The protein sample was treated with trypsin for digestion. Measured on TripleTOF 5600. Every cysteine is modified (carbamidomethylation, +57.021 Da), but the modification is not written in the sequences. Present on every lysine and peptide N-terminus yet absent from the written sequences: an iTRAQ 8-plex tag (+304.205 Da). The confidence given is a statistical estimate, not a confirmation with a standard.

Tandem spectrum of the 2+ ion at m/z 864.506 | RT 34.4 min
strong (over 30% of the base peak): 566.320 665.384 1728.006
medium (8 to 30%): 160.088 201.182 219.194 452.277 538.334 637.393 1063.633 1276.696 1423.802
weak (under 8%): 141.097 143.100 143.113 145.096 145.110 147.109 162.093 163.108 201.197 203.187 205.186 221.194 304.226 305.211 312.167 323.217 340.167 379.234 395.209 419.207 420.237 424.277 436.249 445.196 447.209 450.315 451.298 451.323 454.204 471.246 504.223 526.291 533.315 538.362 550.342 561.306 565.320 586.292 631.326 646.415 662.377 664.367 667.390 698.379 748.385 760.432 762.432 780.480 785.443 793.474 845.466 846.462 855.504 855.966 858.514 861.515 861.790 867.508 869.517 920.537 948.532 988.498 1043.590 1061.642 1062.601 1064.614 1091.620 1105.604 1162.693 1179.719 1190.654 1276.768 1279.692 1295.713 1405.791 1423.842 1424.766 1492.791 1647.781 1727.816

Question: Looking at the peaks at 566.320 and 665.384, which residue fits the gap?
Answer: A residue mass of 99.068, that of valine (V), matches the observed gap of 99.064.

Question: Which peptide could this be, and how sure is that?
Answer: FNVPVSLESK
Confidence: secure, 99%

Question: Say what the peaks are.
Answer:
- intact tag, 305.21
- y1+, 451.32
- b1+, 452.28
- a2+, 538.33
- b2+, 566.32
- a3+, 637.39
- b3+, 665.38
- y3+, 667.39
- b4+, 762.43
- y4+, 780.48
- precursor-H2O++, 855.50
- b5+, 861.52
- y5+, 867.51
- b6+, 948.53
- b7+, 1061.64
- y7+, 1063.63
- y8+, 1162.69
- b8+, 1190.65
- precursor+, 1728.01

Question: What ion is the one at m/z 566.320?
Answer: Identity of m/z 566.320: b2+ - the first 2 residues (FN), charge 1+.

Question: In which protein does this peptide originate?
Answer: SAP domain-containing ribonucleoprotein (Sarnp, Q9D1J3), residues 110 to 119.